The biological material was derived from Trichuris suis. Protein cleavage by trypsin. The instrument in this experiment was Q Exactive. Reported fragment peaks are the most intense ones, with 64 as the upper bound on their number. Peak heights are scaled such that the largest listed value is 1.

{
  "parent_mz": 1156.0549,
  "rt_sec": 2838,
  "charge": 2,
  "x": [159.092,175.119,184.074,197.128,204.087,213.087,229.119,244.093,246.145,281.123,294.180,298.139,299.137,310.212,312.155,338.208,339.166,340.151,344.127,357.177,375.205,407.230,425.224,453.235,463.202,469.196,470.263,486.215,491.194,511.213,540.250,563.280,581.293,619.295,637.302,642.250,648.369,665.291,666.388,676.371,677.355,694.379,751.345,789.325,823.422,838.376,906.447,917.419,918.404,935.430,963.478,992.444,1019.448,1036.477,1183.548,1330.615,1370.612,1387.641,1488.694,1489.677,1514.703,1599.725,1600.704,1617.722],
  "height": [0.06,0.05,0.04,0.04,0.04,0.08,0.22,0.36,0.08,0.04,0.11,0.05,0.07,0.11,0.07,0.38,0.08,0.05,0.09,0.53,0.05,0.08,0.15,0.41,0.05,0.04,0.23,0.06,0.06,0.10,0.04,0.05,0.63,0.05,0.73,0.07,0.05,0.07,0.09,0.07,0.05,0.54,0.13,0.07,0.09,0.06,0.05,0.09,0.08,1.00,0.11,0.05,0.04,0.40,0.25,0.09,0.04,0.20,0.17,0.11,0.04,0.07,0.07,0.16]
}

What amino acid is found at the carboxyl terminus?
Lysine, symbol K.

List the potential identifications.
[Gln->pyro-Glu]-QIIDQIETGFFTPSNPDMFK, 0.99

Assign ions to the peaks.
ion	m/z
y8	935.43
y5	637.30
b5	581.29
b6	694.38
int IDQ	357.18
b4	453.24
y9	1036.48
b3	338.21
int DQ	244.09
y10	1183.55
int IIDQ	470.26
int ID	229.12
y12	1387.64
y13	1488.69
y14	1617.72
y3	425.22
y6	751.35
a3	310.21
y2	294.18
b9-H2O	963.48
int PSNPD	511.21
y11	1330.62
y8-H2O	917.42
int PDM	344.13
b7	823.42
y8-NH3	918.40
int PD	213.09
int PSN	299.14
y14-H2O	1599.73
b6-H2O	676.37
y14-NH3	1600.70
y7	838.38
int PDMF	491.19
b5-H2O	563.28
b6-NH3	677.36
y5-H2O	619.30
y4	540.25
y9-NH3	1019.45
int PSN-H2O	281.12
a2	197.13
y12-NH3	1370.61

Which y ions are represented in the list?
y2, y3, y4, y5, y6, y7, y8, y9, y10, y11, y12, y13 and y14.

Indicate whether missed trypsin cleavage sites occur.
Zero.

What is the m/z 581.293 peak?
The identity of the m/z 581.293 peak is b5: the first 5 residues (QIIDQ), charge 1+.